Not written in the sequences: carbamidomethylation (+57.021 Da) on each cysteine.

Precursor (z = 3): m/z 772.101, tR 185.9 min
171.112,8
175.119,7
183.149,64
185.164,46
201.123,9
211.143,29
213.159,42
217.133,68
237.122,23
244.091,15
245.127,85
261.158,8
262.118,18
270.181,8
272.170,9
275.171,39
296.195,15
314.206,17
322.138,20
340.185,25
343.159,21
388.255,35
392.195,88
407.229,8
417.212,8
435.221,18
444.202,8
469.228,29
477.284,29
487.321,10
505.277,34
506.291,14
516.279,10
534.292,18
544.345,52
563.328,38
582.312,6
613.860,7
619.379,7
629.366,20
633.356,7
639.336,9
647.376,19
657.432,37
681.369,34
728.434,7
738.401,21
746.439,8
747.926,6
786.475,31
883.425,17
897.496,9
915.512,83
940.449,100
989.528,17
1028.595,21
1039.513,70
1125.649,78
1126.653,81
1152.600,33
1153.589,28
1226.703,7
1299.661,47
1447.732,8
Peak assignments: 185.164 -> a2, 201.123 -> y2-NH3, 213.159 -> b2, 244.091 -> AGD internal, 270.181 -> GIV internal, 275.171 -> y3, 296.195 -> b3-H2O, 314.206 -> b3, 322.138 -> TYG internal, 340.185 -> PIE internal, 343.159 -> VAGD internal, 388.255 -> y4, 435.221 -> TYGI internal, 469.228 -> PIEE internal, 487.321 -> y5, 506.291 -> y10-NH3++, 516.279 -> b5-H2O, 534.292 -> b5, 544.345 -> y6, 563.328 -> y11++, 582.312 -> PIEEI internal, 619.379 -> a6, 629.366 -> b6-H2O, 639.336 -> PIEEIG internal, 647.376 -> b6, 657.432 -> y7, 728.434 -> b7-H2O, 746.439 -> b7, 786.475 -> y8, 897.496 -> y9-H2O, 915.512 -> y9, 989.528 -> b10, 1028.595 -> y10, 1125.649 -> y11, 1126.653 -> y11 isotope, 1226.703 -> y12
First choice: LVTYGIVAGDVTPIEEIGVIGAK
Estimated probability: 0.99
Calculated mass: 2313.2832 Da; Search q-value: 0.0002; Neutral mass: 2313.281 Da

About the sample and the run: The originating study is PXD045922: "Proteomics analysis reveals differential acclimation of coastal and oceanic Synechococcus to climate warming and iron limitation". Sample details: organism: Synechococcus sp; material: cells; medium: Aquil synthetic seawater. Cleavage enzyme: trypsin. Data were collected on Q Exactive.